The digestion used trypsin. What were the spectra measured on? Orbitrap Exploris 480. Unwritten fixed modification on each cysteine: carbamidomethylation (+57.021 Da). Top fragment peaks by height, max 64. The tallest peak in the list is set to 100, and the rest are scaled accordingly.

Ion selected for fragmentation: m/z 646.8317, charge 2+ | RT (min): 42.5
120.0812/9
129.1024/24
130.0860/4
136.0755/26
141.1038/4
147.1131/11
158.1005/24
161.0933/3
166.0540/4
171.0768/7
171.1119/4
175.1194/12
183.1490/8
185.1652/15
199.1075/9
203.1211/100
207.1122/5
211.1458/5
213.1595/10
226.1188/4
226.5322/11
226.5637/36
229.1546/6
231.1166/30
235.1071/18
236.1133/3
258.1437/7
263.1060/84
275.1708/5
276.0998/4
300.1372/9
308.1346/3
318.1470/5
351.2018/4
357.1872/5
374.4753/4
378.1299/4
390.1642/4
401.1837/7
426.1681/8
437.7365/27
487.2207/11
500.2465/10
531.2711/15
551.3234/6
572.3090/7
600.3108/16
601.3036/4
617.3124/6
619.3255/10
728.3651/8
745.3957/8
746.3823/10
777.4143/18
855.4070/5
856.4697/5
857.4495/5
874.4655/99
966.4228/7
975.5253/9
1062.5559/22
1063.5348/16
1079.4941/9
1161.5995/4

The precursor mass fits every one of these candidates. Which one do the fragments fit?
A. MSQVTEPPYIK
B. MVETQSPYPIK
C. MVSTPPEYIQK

Best fit: C

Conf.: 0.99
Peaks accounted for:
129.1024: y1-H2O
130.0860: y1-NH3
136.0755: immonium Y
147.1131: y1
171.1119: internal TP-CO
199.1075: internal TP
203.1211: a2
231.1166: b2
258.1437: y2-NH3
275.1708: y2
300.1372: b3-H2O
318.1470: b3
390.1642: internal PEY
401.1837: b4-H2O
437.7365: y7++
487.2207: internal PPEY
551.3234: y4
572.3090: y10-H2O++
728.3651: internal PPEYIQ
777.4143: y6
856.4697: y7-H2O
857.4495: y7-NH3
874.4655: y7
975.5253: y8
1062.5559: y9
1161.5995: y10